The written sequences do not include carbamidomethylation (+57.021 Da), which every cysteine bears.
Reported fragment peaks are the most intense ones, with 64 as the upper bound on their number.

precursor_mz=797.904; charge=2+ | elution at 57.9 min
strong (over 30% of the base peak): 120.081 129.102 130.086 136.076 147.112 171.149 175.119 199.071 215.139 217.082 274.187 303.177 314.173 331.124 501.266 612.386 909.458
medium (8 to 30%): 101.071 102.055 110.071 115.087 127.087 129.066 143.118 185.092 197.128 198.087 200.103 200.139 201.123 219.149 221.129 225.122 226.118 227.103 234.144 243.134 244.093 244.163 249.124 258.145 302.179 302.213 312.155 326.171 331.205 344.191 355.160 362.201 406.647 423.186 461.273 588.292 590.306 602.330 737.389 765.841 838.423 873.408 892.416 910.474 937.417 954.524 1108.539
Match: ELSENIATFEVQSK
Reliability: 0.99
Next best: none close
Formula: C69H111N17O26 | Matched intensity: 36% | Bonds covered: 9 of 13 | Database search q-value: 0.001 | Protein: Nucleoprotein TPR/MLP1 domain-containing protein (PHATRDRAFT_35556, B7FZR5) | Position in protein: 134-147 | Protein's organism: Phaeodactylum tricornutum | Observed mass: 1593.793 Da | Order not fixed by the main ion series: E1-L2, S3-I6
What each peak is: 147.112 -> y1 +K | 234.144 -> y2 +S | 362.201 -> y3 +Q | 461.273 -> y4 +V | 590.306 -> y5 +E | 737.389 -> y6 +F | 838.423 -> y7 +T | 909.458 -> y8 +A | 243.134 -> b2 +EL | 129.102 -> y1-H2O | 130.086 -> y1-NH3 | 344.191 -> y3-H2O | 225.122 -> b2-H2O | 312.155 -> b3-H2O | 102.055 -> a1 | 215.139 -> a2 | 331.124 -> internal-SEN | 101.071 -> immonium Q | 120.081 -> immonium F

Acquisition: The sample comes from Phaeodactylum tricornutum. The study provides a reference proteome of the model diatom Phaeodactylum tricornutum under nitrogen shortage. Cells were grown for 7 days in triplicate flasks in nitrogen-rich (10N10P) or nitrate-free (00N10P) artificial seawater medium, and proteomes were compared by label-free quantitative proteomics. Sample conditions: strain: Pt1 CCMP2561; material: cells; time: 7 days. Proteolysis was carried out with trypsin. Fragmentation was carried out by HCD, with Q Exactive HF as the instrument.